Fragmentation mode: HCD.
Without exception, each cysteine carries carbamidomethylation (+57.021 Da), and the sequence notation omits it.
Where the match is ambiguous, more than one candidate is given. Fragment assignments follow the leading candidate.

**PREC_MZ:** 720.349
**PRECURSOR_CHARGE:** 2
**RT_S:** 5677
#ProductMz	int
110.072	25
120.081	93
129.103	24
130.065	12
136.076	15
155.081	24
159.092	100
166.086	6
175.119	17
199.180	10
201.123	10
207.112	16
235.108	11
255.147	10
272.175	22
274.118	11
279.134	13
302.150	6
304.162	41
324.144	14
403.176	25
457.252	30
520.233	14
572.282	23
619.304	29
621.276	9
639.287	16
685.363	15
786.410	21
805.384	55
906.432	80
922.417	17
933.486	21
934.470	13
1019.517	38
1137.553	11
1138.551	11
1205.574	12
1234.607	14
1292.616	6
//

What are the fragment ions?
| m/z | ion |
|---|---|
| 175.119 | y1 +R |
| 304.162 | y2 +E |
| 520.233 | y4 +TD |
| 619.304 | y5 +V |
| 805.384 | y6 +W |
| 906.432 | y7 +T |
| 1019.517 | y8 +L |
| 1292.616 | y10 +SW |
| 235.108 | b2 +FS |
| 403.176 | b3-H2O |
| 207.112 | a2 |
| 201.123 | int VT |
| 274.118 | int SW |
| 120.081 | F immonium |
| 159.092 | W immonium |

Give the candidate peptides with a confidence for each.
1) FSWLTWVTDER (confidence 0.99)

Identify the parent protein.
Prolyl endopeptidase FAP (FAP, Q12884), residues 293 to 303.

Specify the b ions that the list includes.
b2.

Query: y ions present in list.
y1, y2, y4, y5, y6, y7, y8 and y10.